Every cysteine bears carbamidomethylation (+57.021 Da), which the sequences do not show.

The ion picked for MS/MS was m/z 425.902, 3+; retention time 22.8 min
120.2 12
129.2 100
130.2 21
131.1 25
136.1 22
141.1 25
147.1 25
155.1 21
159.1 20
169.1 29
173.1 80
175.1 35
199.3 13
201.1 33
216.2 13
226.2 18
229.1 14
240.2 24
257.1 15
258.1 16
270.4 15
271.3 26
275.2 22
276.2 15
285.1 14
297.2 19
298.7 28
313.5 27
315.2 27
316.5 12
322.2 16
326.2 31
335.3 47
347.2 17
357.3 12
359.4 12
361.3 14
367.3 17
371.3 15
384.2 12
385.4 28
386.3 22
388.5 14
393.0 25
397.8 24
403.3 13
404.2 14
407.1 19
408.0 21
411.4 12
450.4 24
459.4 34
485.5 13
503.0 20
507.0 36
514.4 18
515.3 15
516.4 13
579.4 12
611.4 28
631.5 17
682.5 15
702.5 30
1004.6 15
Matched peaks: y1 = 147.1, y2 = 275.2, y3 = 403.3, y5 = 631.5, y6 = 702.5, y8^2+ = 459.4, y9 = 1004.6, y9^2+ = 503.0, b2 = 159.1, y1-18 = 129.2, y3-18 = 385.4, b2-18 = 141.1, a2 = 131.1
Candidate: ASLSSQADLQKK, probability 99%
PTMs: none | Chemical formula: C53H94N16O20 | Calculated mass: 1274.6830 Da | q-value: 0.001 | Precursor neutral mass: 1274.684 Da | Order taken from the database: A1-S2, S5-Q6, D8-L9

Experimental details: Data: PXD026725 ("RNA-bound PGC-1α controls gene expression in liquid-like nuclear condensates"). The origin of the sample is Mus musculus. The protease here was trypsin. Fragment m/z values are accurate only to about 0.5.